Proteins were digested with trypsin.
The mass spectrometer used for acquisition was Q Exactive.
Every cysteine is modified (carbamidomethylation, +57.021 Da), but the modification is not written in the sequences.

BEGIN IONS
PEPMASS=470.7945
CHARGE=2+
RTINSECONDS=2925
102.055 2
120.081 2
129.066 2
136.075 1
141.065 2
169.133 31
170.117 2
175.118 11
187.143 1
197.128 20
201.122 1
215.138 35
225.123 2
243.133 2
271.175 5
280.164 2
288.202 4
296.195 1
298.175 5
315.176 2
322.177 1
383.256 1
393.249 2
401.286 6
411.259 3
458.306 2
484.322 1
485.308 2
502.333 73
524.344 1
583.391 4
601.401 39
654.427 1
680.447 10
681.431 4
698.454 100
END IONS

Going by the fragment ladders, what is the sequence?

The 2+ precursor ion, m/z 470.7945, has neutral mass 939.574 Da.

Take water plus a proton (19.018) as the start and read the y series from the C-terminus:
y1 175.118: +156.100 = R
y2 288.202: +113.084 = L/I
y3 401.286: +113.084 = L/I
y4 502.333: +101.047 = T
y5 601.401: +99.068 = V
y6 698.454: +97.053 = P
MH+ - last y ion: 242.13 = perhaps E + L/I, or K + N (order unknown)

So far the sequence reads (242.13 Da)PVTLLR, with masses in place of the unread parts. Mass does not tell L from I, so L stands for either.

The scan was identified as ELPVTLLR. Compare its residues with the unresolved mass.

EL accounts for the 242.13 gap (calc. 242.127).
The peptide's calculated mass is 939.575 Da.

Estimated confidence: 99%
Peaks accounted for: {"y1": 175.118, "y2": 288.202, "y3": 401.286, "y4": 502.333, "y5": 601.401, "y6": 698.454, "b2": 243.133, "y2-17": 271.175, "y4-18": 484.322, "y4-17": 485.308, "y5-18": 583.391, "y6-18": 680.447, "y6-17": 681.431, "b2-18": 225.123, "b3-18": 322.177, "a1": 102.055, "a2": 215.138, "int(PV-28)": 169.133, "int(PV)": 197.128, "int(VT)": 201.122, "int(PVT-18)": 280.164, "int(PVT)": 298.175, "int(LPVT)": 411.259, "int(PVTLL)": 524.344}